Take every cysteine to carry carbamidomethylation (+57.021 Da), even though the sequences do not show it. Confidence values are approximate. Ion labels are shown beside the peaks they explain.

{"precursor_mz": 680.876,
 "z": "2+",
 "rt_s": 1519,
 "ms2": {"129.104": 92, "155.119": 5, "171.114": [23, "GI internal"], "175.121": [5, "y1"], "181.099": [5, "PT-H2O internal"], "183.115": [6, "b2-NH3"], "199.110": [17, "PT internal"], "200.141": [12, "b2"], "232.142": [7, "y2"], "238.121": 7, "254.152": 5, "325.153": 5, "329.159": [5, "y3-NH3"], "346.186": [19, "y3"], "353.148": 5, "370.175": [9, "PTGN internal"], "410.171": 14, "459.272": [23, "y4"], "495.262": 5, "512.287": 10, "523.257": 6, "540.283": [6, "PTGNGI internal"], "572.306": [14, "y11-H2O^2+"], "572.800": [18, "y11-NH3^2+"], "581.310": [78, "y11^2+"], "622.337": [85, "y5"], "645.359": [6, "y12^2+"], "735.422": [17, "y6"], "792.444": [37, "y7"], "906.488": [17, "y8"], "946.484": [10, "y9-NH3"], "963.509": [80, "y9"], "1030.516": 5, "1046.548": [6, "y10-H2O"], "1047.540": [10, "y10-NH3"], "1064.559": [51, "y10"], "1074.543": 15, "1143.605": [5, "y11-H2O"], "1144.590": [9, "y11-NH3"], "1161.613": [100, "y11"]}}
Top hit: AKPTGNGIYINGR 0.99
Molecular formula: C59H97N19O18
Share of listed intensity explained: 80%
Bonds covered: 12 of 12
Protein match: Nectin-4 (NECTIN4, Q96NY8)
Taxon: Homo sapiens
Order taken from the database: none

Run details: Sample from Homo sapiens. Protein cleavage by trypsin. Fragmentation was carried out by HCD.